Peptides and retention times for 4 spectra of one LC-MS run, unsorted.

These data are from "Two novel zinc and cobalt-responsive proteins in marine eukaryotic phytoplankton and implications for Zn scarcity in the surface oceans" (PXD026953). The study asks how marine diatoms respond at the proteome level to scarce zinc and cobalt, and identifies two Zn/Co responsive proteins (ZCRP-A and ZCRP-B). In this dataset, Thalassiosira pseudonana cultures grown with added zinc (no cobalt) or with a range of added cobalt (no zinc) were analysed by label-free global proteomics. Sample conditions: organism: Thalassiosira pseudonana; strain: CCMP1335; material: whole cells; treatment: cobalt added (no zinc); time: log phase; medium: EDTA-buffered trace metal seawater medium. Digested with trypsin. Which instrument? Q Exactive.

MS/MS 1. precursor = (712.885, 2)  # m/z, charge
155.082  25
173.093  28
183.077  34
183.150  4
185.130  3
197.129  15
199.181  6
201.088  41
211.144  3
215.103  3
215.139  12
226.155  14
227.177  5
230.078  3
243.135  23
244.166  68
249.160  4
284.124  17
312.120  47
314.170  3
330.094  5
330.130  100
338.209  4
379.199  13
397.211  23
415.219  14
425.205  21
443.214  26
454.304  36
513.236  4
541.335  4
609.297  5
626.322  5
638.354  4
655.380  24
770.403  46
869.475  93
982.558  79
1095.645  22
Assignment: EAEIIVDNSPLPK, probability 99%
Labelled peaks:
155.082  25 ?
173.093  28 a(2)
183.077  34 b(2)-H2O
183.150  4 int PL-CO
185.130  3 ?
197.129  15 ?
199.181  6 int II-CO
201.088  41 b(2)
211.144  3 int PL
215.103  3 int VD
215.139  12 int EI-CO
226.155  14 y(2)-H2O
227.177  5 int II
230.078  3 int DN
243.135  23 int EI
244.166  68 y(2)
249.160  4 ?
284.124  17 ?
312.120  47 b(3)-H2O
314.170  3 int AEI
330.094  5 ?
330.130  100 b(3)
338.209  4 ?
379.199  13 ?
397.211  23 ?
415.219  14 a(4)
425.205  21 b(4)-H2O
443.214  26 b(4)
454.304  36 y(4)
513.236  4 ?
541.335  4 y(5)
609.297  5 ?
626.322  5 ?
638.354  4 y(6)-NH3
655.380  24 y(6)
770.403  46 ?
869.475  93 y(8)
982.558  79 y(9)
1095.645  22 y(10)
Elution time: 71.3 minutes

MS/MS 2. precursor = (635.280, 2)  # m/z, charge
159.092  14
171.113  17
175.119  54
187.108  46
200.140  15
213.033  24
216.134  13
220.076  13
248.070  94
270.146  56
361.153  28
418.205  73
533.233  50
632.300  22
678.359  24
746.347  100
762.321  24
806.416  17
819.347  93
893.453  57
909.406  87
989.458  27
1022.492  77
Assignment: SC(cam)LYNVDGGER, probability 99%
Labelled peaks:
159.092  14 ?
171.113  17 ?
175.119  54 y(1)
187.108  46 ?
200.140  15 ?
213.033  24 ?
216.134  13 ?
220.076  13 a(2)
248.070  94 b(2)
270.146  56 ?
361.153  28 b(3)
418.205  73 y(4)
533.233  50 y(5)
632.300  22 y(6)
678.359  24 ?
746.347  100 y(7)
762.321  24 ?
806.416  17 ?
819.347  93 ?
893.453  57 ?
909.406  87 y(8)
989.458  27 ?
1022.492  77 y(9)
Elution time: 46.5 minutes

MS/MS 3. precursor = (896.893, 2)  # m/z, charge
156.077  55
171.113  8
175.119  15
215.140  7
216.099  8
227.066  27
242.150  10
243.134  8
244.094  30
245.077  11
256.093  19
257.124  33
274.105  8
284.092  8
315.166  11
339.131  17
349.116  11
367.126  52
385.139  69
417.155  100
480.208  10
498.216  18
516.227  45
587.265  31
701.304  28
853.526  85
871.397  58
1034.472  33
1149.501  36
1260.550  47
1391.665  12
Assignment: EDGTLQDYGLNAVC(cam)TH, probability 99%
Labelled peaks:
156.077  55 y(1)
171.113  8 int GL
175.119  15 ?
215.140  7 int TL
216.099  8 int QD-CO
227.066  27 b(2)-H2O
242.150  10 int LQ
243.134  8 ?
244.094  30 int QD
245.077  11 b(2)
256.093  19 ?
257.124  33 y(2)
274.105  8 a(3)
284.092  8 ?
315.166  11 ?
339.131  17 ?
349.116  11 ?
367.126  52 ?
385.139  69 b(4)-H2O
417.155  100 y(3)
480.208  10 ?
498.216  18 b(5)-H2O
516.227  45 b(5)
587.265  31 y(5)
701.304  28 y(6)
853.526  85 ?
871.397  58 ?
1034.472  33 y(9)
1149.501  36 y(10)
1260.550  47 ?
1391.665  12 ?
Elution time: 75.2 minutes

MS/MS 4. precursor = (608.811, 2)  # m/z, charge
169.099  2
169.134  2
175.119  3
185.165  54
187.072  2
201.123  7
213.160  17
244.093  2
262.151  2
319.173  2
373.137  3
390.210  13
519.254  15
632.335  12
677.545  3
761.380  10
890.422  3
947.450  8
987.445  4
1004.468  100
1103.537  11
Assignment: IVGGEEIEAGSR, probability 99%
Labelled peaks:
169.099  2 ?
169.134  2 ?
175.119  3 y(1)
185.165  54 a(2)
187.072  2 int GE
201.123  7 ?
213.160  17 b(2)
244.093  2 int GGE
262.151  2 y(2)
319.173  2 y(3)
373.137  3 int GGEE
390.210  13 y(4)
519.254  15 y(5)
632.335  12 y(6)
677.545  3 ?
761.380  10 y(7)
890.422  3 y(8)
947.450  8 y(9)
987.445  4 y(10)-NH3
1004.468  100 y(10)
1103.537  11 y(11)
Elution time: 42.7 minutes